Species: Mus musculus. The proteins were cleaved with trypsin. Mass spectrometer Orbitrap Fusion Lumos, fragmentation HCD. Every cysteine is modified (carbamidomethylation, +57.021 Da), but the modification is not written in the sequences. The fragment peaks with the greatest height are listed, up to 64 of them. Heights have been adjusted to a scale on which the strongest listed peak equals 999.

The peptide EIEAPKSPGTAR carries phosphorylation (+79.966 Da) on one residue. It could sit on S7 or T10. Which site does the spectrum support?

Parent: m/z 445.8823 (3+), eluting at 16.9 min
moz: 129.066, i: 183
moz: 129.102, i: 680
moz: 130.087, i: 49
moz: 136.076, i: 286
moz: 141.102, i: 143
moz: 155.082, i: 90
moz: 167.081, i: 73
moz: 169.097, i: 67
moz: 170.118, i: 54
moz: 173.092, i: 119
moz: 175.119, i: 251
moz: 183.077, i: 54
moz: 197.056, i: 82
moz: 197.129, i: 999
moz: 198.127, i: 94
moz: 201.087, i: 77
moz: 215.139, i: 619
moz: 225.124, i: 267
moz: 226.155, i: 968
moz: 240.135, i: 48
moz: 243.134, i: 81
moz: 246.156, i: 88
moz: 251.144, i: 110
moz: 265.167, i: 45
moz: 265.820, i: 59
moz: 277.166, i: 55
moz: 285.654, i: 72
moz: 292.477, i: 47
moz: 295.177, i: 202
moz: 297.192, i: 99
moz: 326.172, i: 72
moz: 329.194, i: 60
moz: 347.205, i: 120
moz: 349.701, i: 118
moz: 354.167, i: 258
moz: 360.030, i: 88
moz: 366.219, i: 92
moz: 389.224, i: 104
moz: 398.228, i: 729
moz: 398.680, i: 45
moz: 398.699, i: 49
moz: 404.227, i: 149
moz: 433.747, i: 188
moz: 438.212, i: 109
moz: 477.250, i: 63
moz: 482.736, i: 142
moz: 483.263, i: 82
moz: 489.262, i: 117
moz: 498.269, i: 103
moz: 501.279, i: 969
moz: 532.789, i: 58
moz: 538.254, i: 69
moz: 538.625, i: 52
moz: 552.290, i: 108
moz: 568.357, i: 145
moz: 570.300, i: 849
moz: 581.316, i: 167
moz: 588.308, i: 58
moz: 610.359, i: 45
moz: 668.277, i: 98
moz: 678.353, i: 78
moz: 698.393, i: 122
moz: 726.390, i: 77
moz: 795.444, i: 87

y3 at 347.205, y4 at 404.227 and y5 at 501.279 can be explained by S7 but not by T10. S7 is the site: EIEAPKS(ph)PGTAR.

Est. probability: 99%
Fragment ions: 175.12 y1; 246.16 y2; 347.21 y3; 404.23 y4; 501.28 y5; 251.14 y5++; 668.28 y6; 482.74 y9++; 243.13 b2; 329.19 y3-H2O; 483.26 y5-H2O; 570.30 y6-H3PO4; 285.65 y6-H3PO4++; 698.39 y7-H3PO4; 349.70 y7-H3PO4++; 795.44 y8-H3PO4; 398.23 y8-H3PO4++; 438.21 y8-H2O++; 433.75 y9-H3PO4++; 498.27 y10-H3PO4++; 538.25 y10-H2O++; 225.12 b2-H2O; 354.17 b3-H2O; 326.17 b6-NH3++; 215.14 a2; 141.10 int. AP-CO; 155.08 int. PG; 169.10 int. AP; 173.09 int. TA; 183.08 int. EA-H2O; 201.09 int. EA; 226.16 int. PK; 297.19 int. APK